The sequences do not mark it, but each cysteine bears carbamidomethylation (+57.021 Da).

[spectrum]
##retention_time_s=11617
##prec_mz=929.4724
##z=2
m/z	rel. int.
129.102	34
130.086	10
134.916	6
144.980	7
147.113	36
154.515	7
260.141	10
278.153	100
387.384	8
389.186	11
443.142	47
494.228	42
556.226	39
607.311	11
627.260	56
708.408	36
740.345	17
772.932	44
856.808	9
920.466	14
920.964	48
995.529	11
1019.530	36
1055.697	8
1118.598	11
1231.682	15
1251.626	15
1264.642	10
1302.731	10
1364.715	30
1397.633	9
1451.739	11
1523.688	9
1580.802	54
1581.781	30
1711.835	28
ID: [Gln->pyro-Glu]-QSDELALVRQQLSEMK
Confidence: confident, 99%
Lower-ranked matches: none close
Elemental formula: C78H132N22O28S
Monoisotopic mass: 1856.9302 Da
Precursor error: +0.0 ppm
Matched intensity: 87%
Bond coverage: 11 of 15
Protein match: Ribosome-binding protein 1 (RRBP1, Q9P2E9)
Position in protein: 1247-1262
Species: Homo sapiens
Observed mass: 1856.930 Da
Order not shown by the fragments: Q1-D3, R9-Q11
Interpreted peaks: y(1)-H2O (129.102), y(1)-NH3 (130.086), y(1) (147.113), y(2)-H2O (260.141), y(2) (278.153), y(3)-H2O (389.186), b(4) (443.142), y(4) (494.228), b(5) (556.226), y(5) (607.311), b(6) (627.260), y(12)++ (708.408), b(7) (740.345), y(13)++ (772.932), parent-H2O++ (920.466), parent-NH3++ (920.964), y(8) (1019.530), y(9) (1118.598), y(10) (1231.682), b(11) (1251.626), y(11) (1302.731), b(12) (1364.715), b(13) (1451.739), b(14) (1580.802), b(15) (1711.835)

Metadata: Sample: Homo sapiens. Recorded for this sample: material: colorectal tissue, microdissected cells (FFPE); clinical group: adenoma. Proteolysis was carried out with trypsin. The peptide ions were fragmented by HCD.